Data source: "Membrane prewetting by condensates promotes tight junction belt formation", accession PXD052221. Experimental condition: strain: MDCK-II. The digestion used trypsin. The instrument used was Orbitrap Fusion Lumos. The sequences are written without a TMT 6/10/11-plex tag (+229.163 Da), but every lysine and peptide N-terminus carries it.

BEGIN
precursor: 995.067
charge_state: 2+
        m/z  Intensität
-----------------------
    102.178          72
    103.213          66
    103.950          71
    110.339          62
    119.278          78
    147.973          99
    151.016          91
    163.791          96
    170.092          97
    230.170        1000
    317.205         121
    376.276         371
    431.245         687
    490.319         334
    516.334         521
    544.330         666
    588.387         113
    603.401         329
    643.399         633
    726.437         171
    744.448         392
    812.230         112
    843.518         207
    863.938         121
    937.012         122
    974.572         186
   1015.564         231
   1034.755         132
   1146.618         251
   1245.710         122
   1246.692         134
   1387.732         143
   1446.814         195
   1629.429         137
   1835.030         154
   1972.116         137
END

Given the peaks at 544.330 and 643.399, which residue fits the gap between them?
The gap amounts to 99.069; the matching residue is valine (V) at residue mass 99.068.

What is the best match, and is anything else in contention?
1. SNIVTVGDIEEINK: 0.99

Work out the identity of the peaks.
230.170	whole tag
317.205	b1
376.276	y1
431.245	b2
490.319	y2
516.334	a3
544.330	b3
603.401	y3
643.399	b4
726.437	b5-H2O
744.448	b5
843.518	b6
974.572	y6
1015.564	b8
1146.618	y8

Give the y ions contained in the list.
y1, y2, y3, y6 and y8.

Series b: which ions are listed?
b1, b2, b3, b4, b5, b6 and b8.